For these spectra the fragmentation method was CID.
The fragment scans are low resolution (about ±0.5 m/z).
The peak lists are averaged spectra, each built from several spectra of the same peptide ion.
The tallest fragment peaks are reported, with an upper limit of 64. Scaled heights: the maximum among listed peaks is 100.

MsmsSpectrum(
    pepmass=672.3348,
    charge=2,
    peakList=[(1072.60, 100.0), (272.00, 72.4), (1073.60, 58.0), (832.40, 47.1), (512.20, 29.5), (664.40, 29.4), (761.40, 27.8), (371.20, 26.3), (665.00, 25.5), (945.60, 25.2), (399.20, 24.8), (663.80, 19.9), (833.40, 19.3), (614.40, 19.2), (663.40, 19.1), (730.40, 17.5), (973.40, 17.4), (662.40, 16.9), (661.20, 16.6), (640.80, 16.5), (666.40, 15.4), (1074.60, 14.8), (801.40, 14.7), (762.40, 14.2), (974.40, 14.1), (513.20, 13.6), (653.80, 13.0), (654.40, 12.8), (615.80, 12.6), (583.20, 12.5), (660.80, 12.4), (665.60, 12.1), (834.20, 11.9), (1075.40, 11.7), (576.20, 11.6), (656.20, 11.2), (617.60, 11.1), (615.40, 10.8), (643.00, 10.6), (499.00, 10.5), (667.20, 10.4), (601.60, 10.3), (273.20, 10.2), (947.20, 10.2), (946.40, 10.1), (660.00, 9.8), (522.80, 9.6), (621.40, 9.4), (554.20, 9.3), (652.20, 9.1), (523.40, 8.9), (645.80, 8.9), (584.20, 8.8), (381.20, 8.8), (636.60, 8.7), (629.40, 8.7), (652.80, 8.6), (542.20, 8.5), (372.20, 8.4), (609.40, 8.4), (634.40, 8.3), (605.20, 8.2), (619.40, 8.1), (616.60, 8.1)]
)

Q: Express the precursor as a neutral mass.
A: 1342.655 Da [(m/z − 1.00728) × 2].

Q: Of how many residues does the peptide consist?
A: 12 residues.

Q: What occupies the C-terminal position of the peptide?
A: Arginine, R.

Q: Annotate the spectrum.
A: 614.40 = y5; 761.40 = y6; 832.40 = y7; 945.60 = y8; 522.80 = y9²⁺; 399.20 = b4; 512.20 = b5; 583.20 = b6; 730.40 = b7; 973.40 = b9; 1072.60 = b10; 272.00 = y2 or a3; 371.20 = y3 or a4; 381.20 = b4-H2O or y6²⁺; 663.40 = parent-H2O²⁺; 513.20 = b5 13C; 762.40 = y6 13C; 833.40 = y7 13C; 946.40 = y8 13C; 1073.60 = b10 13C

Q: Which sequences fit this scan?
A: Q[-17.0265]STVLAM[+15.9949]DQVPR
Conf.: confident
Also possible: none found

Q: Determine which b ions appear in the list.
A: b4, b5, b6, b7, b9 and b10.